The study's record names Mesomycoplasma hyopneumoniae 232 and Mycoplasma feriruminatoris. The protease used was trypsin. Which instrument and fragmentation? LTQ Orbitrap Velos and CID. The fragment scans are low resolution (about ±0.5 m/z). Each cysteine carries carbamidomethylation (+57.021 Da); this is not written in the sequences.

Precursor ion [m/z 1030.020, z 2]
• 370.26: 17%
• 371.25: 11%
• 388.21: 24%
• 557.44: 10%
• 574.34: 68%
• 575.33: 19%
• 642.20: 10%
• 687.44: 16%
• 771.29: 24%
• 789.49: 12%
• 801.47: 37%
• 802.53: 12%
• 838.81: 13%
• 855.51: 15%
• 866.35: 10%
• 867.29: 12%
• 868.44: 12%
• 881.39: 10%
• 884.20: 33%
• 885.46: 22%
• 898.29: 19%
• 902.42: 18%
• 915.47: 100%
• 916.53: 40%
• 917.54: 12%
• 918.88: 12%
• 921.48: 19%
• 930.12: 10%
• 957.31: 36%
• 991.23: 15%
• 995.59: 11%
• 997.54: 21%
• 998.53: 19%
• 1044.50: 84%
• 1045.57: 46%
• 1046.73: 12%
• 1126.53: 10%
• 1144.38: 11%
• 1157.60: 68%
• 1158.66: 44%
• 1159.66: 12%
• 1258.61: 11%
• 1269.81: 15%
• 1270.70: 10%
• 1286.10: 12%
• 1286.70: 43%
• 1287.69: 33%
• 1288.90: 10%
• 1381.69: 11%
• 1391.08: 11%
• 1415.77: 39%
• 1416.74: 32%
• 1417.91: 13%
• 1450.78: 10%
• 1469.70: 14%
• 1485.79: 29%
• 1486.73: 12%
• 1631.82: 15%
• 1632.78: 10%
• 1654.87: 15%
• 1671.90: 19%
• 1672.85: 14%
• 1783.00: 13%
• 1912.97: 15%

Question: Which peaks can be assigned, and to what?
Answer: 370.26 y(3)-H2O | 388.21 y(3) | 574.34 y(4) | 575.33 y(4) iso1 | 687.44 y(5) | 801.47 y(6) | 802.53 y(6) iso1 | 885.46 b(8)-NH3 | 902.42 b(8) | 915.47 y(7) | 916.53 y(7) iso1 | 930.12 y(15)^2+ | 997.54 b(9)-H2O | 1044.50 y(8) | 1045.57 y(8) iso1 | 1126.53 b(10)-H2O | 1157.60 y(9) | 1158.66 y(9) iso1 | 1258.61 b(11) | 1286.70 y(10) | 1287.69 y(10) iso1 | 1415.77 y(11) | 1416.74 y(11) iso1 | 1485.79 b(13) | 1486.73 b(13) iso1 | 1631.82 y(13) | 1632.78 y(13) iso1 | 1671.90 b(14) | 1672.85 b(14) iso1 | 1912.97 b(16)

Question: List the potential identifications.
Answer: LSLNSEEEIENNLWQLK
Reliability: very strong
Next best: none